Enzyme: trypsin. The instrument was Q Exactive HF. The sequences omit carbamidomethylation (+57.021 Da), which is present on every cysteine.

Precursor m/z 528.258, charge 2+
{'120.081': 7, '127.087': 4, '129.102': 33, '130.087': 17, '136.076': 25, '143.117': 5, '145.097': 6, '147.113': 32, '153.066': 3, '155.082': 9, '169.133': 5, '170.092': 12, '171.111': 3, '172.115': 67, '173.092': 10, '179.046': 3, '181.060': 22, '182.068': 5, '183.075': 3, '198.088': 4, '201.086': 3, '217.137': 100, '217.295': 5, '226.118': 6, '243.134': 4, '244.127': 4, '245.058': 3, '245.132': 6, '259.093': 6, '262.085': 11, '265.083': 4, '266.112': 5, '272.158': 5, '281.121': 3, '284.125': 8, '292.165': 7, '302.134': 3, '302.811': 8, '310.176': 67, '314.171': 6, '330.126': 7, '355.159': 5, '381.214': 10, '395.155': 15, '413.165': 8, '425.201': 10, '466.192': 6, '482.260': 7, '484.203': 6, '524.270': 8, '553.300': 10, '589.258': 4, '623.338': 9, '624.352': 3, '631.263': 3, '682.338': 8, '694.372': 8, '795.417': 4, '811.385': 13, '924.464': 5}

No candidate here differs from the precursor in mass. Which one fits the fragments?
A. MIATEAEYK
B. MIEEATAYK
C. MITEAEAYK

Option: B; peptide: MIEEATAYK.

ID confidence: 99%
Peaks accounted for:
147.113	y1 +K
310.176	y2 +Y
381.214	y3 +A
482.260	y4 +T
553.300	y5 +A
682.338	y6 +E
811.385	y7 +E
924.464	y8 +I
245.132	b2 +MI
129.102	y1-H2O
130.087	y1-NH3
292.165	y2-H2O
217.137	a2
145.097	AT-CO internal
155.082	AT-H2O internal
173.092	AT internal
183.075	EA-H2O internal
201.086	EA internal
226.118	ATA-H2O internal
243.134	IE internal
244.127	ATA internal
259.093	EE internal
284.125	EAT-H2O internal
302.134	EAT internal
136.076	imm. Y
Probably co-isolated: NM[+15.9949]TAVVDYK, 2+, precursor 528.76. Ions: b2 262.085, y3 425.201, y4 524.270, y5 623.338, y6 694.372